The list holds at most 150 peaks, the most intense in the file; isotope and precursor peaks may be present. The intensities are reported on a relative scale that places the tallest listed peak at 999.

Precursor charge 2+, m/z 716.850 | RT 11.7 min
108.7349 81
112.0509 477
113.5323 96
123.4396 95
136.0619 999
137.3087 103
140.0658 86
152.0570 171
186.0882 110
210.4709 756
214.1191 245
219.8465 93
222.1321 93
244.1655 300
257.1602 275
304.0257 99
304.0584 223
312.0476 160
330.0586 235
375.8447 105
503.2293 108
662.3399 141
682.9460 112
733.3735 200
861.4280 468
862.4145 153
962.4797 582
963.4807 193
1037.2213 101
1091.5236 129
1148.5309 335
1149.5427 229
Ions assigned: 244.1655 [y2], 662.3399 [y6], 733.3735 [y7], 861.4280 [y9], 962.4797 [y10], 1091.5236 [y11], 214.1191 [b3], 186.0882 [int(GGA)], 963.4807 [y10 isotope]
Assignment: VGGAGETGAATSTEPK
Conf.: near certain
Mods: none
Chemical formula: C58H97N17O25
Bond coverage: 7 of 15
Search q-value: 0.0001
From protein: MORN repeat-containing protein (TGME49_207830, A0A125YVG8)
Position in protein: 63-78
Taxon: Toxoplasma gondii
Measured neutral mass: 1431.685 Da
Stretches of unproven order: V1-G3, A4-G5, G8-A9, T11-E14, P15-K16

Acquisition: Sample species: Toxoplasma gondii. Protease for the digest: trypsin. Note that the instrument was Q Exactive HF.